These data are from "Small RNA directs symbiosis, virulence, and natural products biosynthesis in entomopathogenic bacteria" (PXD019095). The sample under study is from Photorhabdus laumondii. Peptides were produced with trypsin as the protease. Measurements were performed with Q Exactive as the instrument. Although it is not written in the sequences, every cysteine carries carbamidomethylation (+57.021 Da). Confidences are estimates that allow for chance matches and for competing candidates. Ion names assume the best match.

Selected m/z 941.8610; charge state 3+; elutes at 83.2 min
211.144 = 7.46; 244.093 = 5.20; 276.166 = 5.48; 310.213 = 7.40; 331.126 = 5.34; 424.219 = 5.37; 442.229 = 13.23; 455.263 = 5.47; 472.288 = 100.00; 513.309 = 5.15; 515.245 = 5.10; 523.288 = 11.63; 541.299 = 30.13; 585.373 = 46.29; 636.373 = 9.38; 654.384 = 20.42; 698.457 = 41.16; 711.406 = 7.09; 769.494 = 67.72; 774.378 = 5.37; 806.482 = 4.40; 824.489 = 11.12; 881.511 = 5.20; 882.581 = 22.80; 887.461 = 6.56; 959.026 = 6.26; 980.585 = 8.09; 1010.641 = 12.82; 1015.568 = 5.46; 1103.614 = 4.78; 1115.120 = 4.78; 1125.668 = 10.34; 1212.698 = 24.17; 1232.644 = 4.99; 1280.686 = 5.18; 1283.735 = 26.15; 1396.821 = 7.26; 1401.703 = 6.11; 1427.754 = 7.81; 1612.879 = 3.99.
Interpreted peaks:
ion	m/z
y2	276.166
y4	472.288
y5	585.373
y6	698.457
y7	769.494
y8	882.581
y9	1010.641
y10	1125.668
y11	1212.698
y12	1283.735
y13	1396.821
b5	442.229
b6	541.299
b7	654.384
b8	711.406
b9	824.489
b10	881.511
b11	980.585
b14	1280.686
b15	1427.754
y4-NH3	455.263
b5-H2O	424.219
b6-H2O	523.288
b7-H2O	636.373
b9-H2O	806.482
a6	513.309
internal PL	211.144
internal EN	244.093
internal PLV	310.213
internal SDQ	331.126
Peptide candidates:
1. SGSPLVIGLGVGENFLASDQLALLPVTR | 99%
Modifications: none | Theoretical neutral mass: 2822.5542 Da | Precursor error: +2.5 ppm | Intensity explained: 91% | Bond coverage: 19 of 27 | Protein: Glutamine--fructose-6-phosphate aminotransferase [isomerizing] (glmS, Q7NA97) | Position in protein: 175-202 | Order taken from the database: S1-L5, G12-N14, P25-V26, T27-R28